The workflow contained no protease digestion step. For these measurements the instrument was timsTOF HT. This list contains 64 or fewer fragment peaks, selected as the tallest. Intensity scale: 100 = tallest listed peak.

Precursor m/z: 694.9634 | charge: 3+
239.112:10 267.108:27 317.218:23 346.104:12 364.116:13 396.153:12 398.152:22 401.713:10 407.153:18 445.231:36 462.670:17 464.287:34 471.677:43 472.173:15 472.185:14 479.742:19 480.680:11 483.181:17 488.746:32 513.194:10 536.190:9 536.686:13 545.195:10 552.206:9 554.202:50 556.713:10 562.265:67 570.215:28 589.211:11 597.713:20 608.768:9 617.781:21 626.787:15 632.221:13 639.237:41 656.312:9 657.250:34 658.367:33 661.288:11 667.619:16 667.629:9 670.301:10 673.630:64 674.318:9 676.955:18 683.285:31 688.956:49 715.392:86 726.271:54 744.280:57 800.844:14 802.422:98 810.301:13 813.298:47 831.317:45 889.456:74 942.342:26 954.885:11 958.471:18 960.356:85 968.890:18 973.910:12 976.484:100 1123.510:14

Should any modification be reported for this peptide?
Yes. Present: oxidation on M10.

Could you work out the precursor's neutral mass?
Result 2081.868 Da; calc: (m/z − 1.00728) × 3.

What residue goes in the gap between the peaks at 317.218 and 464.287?
Observed 147.069, residue mass 147.068, matched to phenylalanine (F).

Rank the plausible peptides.
HEESSSSSEM(ox)SSSGGHFGLK 0.99

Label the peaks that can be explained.
317.218 y3; 464.287 y4; 658.367 y6; 715.392 y7; 802.422 y8; 401.713 y8++; 889.456 y9; 445.231 y9++; 976.484 y10; 488.746 y10++; 1123.510 y11; 562.265 y11++; 626.787 y12++; 670.301 y13++; 800.844 y16++; 267.108 b2; 396.153 b3; 483.181 b4; 570.215 b5; 657.250 b6; 744.280 b7; 831.317 b8; 960.356 b9; 480.680 b9++; 554.202 b10++; 597.713 b11++; 810.301 b16++; 968.890 b19++; 958.471 y10-H2O; 479.742 y10-H2O++; 617.781 y12-H2O++; 661.288 y13-H2O++; 552.206 b5-H2O; 639.237 b6-H2O; 726.271 b7-H2O; 813.298 b8-H2O; 407.153 b8-H2O++; 942.342 b9-H2O; 471.677 b9-H2O++; 545.195 b10-H2O++; 632.221 b12-H2O++; 239.112 a2; 673.630 parent-CH4SO+++; 688.956 parent-H2O+++; 364.116 internal SEM(ox)